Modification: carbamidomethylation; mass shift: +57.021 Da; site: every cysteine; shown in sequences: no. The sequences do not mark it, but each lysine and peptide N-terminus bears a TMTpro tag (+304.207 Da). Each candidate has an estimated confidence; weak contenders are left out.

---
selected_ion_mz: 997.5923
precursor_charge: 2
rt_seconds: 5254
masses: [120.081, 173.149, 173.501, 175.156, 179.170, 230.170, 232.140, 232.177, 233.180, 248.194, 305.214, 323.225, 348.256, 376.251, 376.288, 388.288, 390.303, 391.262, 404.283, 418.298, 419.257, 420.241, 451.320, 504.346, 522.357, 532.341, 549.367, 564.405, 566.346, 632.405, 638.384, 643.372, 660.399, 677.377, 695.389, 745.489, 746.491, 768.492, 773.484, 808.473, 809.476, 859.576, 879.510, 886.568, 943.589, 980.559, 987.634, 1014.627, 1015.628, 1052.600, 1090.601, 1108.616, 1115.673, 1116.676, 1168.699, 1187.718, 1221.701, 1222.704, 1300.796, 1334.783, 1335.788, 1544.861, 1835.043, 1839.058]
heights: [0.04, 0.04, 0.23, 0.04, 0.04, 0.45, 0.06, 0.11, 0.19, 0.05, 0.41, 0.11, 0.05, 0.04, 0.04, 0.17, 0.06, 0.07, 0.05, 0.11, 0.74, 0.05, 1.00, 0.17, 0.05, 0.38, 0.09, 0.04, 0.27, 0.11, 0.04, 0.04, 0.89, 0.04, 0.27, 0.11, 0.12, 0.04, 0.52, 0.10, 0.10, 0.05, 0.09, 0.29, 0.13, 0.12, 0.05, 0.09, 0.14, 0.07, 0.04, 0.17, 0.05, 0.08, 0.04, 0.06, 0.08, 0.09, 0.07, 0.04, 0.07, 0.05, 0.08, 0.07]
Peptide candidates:
#1 NLQLLGATAIEDK, probability 99%
Mods: only the fixed ones; Calculated monoisotopic mass: 1993.1705 Da; Precursor error: -0.2 ppm; Intensity explained: 68%; Bonds covered: 12 of 12; Source protein: Phospholipid-transporting ATPase (Atp8a1, A6JDA0); Observed mass: 1993.170 Da
Peak identities: 305.21 [cleaved tag], 391.26 [a1], 419.26 [b1], 451.32 [y1], 504.35 [a2], 532.34 [b2], 566.35 [y2], 632.41 [a3], 643.37 [b3-NH3], 660.40 [b3], 677.38 [y3-H2O], 695.39 [y3], 745.49 [a4], 773.48 [b4], 808.47 [y4], 809.48 [y4 M+1], 879.51 [y5], 886.57 [b5], 943.59 [b6], 980.56 [y6], 1014.63 [b7], 1090.60 [y8-H2O], 1108.62 [y8], 1115.67 [b8], 1168.70 [b9-H2O], 1221.70 [y9], 1222.70 [y9 M+1], 1334.78 [y10]

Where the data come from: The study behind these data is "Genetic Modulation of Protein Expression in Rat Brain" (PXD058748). The sample analysed here came from Rattus norvegicus. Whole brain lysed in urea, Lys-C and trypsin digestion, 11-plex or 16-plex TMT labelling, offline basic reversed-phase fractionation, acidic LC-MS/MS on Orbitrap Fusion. Experimental condition: material: whole brain. Proteins were proteolysed with trypsin. Fragmentation: HCD; instrument: Orbitrap Fusion.